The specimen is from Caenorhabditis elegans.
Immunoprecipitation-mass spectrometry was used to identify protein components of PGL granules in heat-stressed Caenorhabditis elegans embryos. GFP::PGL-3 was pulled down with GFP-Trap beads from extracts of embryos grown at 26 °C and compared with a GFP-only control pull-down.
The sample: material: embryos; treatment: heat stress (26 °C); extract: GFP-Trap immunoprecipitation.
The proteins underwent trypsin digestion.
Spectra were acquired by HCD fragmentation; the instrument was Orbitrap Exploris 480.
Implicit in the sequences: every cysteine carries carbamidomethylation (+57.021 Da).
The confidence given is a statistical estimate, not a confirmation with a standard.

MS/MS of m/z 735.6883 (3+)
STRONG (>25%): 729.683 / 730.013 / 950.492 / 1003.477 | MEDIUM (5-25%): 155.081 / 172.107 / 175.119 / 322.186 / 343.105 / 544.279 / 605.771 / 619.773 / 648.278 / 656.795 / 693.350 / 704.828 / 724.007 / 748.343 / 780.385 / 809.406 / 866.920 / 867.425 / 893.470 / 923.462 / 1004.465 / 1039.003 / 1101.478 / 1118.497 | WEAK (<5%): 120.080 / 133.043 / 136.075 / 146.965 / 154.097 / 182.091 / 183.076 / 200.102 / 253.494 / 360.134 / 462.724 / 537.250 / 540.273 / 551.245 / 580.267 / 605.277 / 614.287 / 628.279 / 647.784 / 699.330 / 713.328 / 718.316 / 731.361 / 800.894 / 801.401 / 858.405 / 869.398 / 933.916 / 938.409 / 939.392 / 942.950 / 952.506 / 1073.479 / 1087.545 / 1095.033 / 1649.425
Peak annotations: 175.119 [y1] | 322.186 [y2] | 580.267 [y4] | 693.350 [y5] | 780.385 [y6] | 893.470 [y7] | 950.492 [y8] | 1087.545 [y9] | 544.279 [y9++] | 731.361 [y12++] | 809.406 [y13++] | 866.920 [y14++] | 923.462 [y15++] | 1003.477 [y16++] | 1039.003 [y17++] | 200.102 [b2] | 360.134 [b3] | 1118.497 [b9] | 628.279 [b10++] | 656.795 [b11++] | 713.328 [b12++] | 800.894 [y13-NH3++] | 858.405 [y14-NH3++] | 182.091 [b2-H2O] | 183.076 [b2-NH3] | 343.105 [b3-NH3] | 938.409 [b8-NH3] | 1101.478 [b9-NH3] | 551.245 [b9-NH3++] | 619.773 [b10-NH3++] | 647.784 [b11-H2O++] | 648.278 [b11-NH3++] | 704.828 [b12-NH3++] | 748.343 [b13-NH3++] | 869.398 [b15-NH3++] | 933.916 [b16-NH3++] | 172.107 [a2] | 729.683 [precursor-H2O+++] | 730.013 [precursor-NH3+++] | 120.080 [Imm-F] | 133.043 [Imm-C(cam)] | 136.075 [Imm-Y] | 801.401 [y13-NH3++ isotope] | 867.425 [y14++ isotope]
Ranked matches:
#1 QACIDRPNYHGISIEEFR [near certain, 99%]
Mods: only the fixed ones
Mass error: -0.1 ppm
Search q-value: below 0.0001
Protein match: Mitotic checkpoint serine/threonine-protein kinase bub-1 (bub-1, Q21776)
Protein's organism: Caenorhabditis elegans
Neutral mass: 2204.043 Da
Order not fixed by the main ion series: P7-Y9